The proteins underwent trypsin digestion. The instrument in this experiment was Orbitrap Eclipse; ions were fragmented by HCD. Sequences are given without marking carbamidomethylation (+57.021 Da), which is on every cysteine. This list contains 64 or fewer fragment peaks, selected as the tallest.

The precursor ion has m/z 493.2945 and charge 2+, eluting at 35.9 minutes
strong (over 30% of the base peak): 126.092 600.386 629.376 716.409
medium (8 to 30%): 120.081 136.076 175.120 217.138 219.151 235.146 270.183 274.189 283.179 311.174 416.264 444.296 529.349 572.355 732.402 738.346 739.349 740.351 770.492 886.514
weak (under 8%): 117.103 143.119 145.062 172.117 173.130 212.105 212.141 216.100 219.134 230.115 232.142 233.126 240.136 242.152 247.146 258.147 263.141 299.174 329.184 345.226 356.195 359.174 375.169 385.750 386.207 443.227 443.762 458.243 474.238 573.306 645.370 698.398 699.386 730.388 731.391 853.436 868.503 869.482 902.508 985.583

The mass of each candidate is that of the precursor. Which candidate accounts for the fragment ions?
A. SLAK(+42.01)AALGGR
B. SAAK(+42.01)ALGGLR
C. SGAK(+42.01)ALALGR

C, which is SGAK(+42.01)ALALGR. How many b and y ions match? 2 for A, 3 for B and 11 for C.

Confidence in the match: very strong
Labelled peaks: 126.092 (imm(K(ac)-NH3)), 143.119 (imm(K(ac))), 145.062 (b2+), 175.120 (y1+), 216.100 (b3+), 232.142 (y2+), 345.226 (y3+), 385.750 (y7++), 386.207 (b4+), 416.264 (y4+), 529.349 (y5+), 600.386 (y6+), 770.492 (y7+), 985.583 (parent+)